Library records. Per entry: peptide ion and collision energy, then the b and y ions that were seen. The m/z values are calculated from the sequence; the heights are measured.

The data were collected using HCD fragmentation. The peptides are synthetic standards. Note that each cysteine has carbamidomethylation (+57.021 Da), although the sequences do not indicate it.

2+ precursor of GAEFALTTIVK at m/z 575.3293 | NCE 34
129.066 78 (b(2))
147.113 34 (y(1))
246.181 26 (y(2))
258.108 62 (b(3))
359.265 17 (y(3))
405.177 4 (b(4))
460.313 27 (y(4))
476.214 5 (b(5))
561.361 75 (y(5))
674.445 75 (y(6))
745.482 100 (y(7))
791.393 4 (b(8))
892.550 69 (y(8))
1021.593 10 (y(9))

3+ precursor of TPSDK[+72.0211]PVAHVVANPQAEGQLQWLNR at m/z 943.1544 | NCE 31
175.119 100 (y(1))
199.108 34 (b(2))
286.140 19 (b(3))
289.162 37 (y(2))
399.206 26 (b(7)^2+)
401.167 32 (b(4))
402.246 24 (y(3))
503.254 80 (b(9)^2+)
552.788 24 (b(10)^2+)
588.325 62 (y(4))
601.283 30 (b(5))
602.322 60 (b(11)^2+)
637.841 20 (b(12)^2+)
671.847 8 (y(11)^2+)
694.862 16 (b(13)^2+)
716.384 24 (y(5))
720.373 47 (y(12)^2+)
743.388 13 (b(14)^2+)
777.395 13 (y(13)^2+)
797.404 6 (b(7))
807.418 12 (b(15)^2+)
829.468 24 (y(6))
842.936 4 (b(16)^2+)
868.441 54 (b(8))
907.458 29 (b(17)^2+)
957.526 2 (y(7))
980.511 17 (y(17)^2+)
999.998 11 (b(19)^2+)
1005.500 41 (b(9))
1014.548 87 (y(8))
1104.568 28 (b(10))
1114.090 13 (y(20)^2+)
1143.591 28 (y(9))
1214.628 83 (y(10))
1270.151 5 (b(23)^2+)
1274.674 15 (b(12))
1342.686 16 (y(11))
1363.704 21 (y(24)^2+)
1388.717 44 (b(13))
1439.739 67 (y(12))
1553.782 12 (y(13))
1613.828 11 (b(15))
1624.819 4 (y(14))
1813.908 3 (b(17))
1870.929 3 (b(18))

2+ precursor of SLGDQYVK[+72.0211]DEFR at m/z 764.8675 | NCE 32
175.119 72 (y(1))
201.123 66 (b(2))
258.145 23 (b(3))
322.187 30 (y(2))
373.172 27 (b(4))
433.224 22 (y(6)^2+)
451.230 18 (y(3))
501.230 15 (b(5))
566.257 31 (y(4))
636.299 6 (y(9)^2+)
677.812 4 (b(11)^2+)
766.373 100 (y(5))
865.441 71 (y(6))
1028.505 44 (y(7))
1078.505 2 (b(9))
1156.563 31 (y(8))
1271.590 12 (y(9))
1328.612 53 (y(10))

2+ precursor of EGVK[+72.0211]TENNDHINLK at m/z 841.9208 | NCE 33
147.113 97 (y(1))
187.071 60 (b(2))
260.197 34 (y(2))
286.140 34 (b(3))
374.240 100 (y(3))
486.256 22 (b(4))
487.324 36 (y(4))
624.383 88 (y(5))
739.410 51 (y(6))

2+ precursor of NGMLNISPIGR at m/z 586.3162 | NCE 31
172.072 69 (b(2))
175.119 35 (y(1))
232.140 8 (y(2))
265.158 1 (y(5)^2+)
303.112 88 (b(3))
345.224 3 (y(3))
416.196 10 (b(4))
442.277 37 (y(4))
529.309 100 (y(5))
530.239 3 (b(5))
642.393 53 (y(6))
730.355 1 (b(7))
756.436 96 (y(7))
869.520 81 (y(8))
1000.561 7 (y(9))
1057.582 2 (y(10))

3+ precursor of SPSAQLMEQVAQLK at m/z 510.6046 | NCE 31
147.113 23 (y(1))
185.092 15 (b(2))
260.197 44 (y(2))
272.124 5 (b(3))
279.684 1 (y(5)^2+)
343.161 10 (b(4))
343.713 1 (y(6)^2+)
388.255 16 (y(3))
408.235 3 (y(7)^2+)
459.293 100 (y(4))
471.220 48 (b(5))
558.361 73 (y(5))
584.304 91 (b(6))
594.326 1 (y(10)^2+)
686.420 31 (y(6))
715.344 10 (b(7))
815.462 38 (y(7))
844.387 8 (b(8))
946.503 7 (y(8))
972.445 15 (b(9))
1059.587 1 (y(9))
1071.514 1 (b(10))
1270.610 1 (b(12))

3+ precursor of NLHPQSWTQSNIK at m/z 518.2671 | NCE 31
147.113 100 (y(1))
260.197 12 (y(2))
295.169 3 (y(5)^2+)
295.656 3 (b(5)^2+)
345.693 16 (y(6)^2+)
365.193 61 (b(3))
374.240 12 (y(3))
432.212 6 (b(7)^2+)
461.272 59 (y(4))
589.330 64 (y(5))
590.305 43 (b(5))
594.804 8 (y(10)^2+)
647.302 6 (b(11)^2+)
663.333 1 (y(11)^2+)
677.337 42 (b(6))
690.378 84 (y(6))
863.416 10 (b(7))
876.457 4 (y(7))
963.489 3 (y(8))
964.464 1 (b(8))
1091.548 1 (y(9))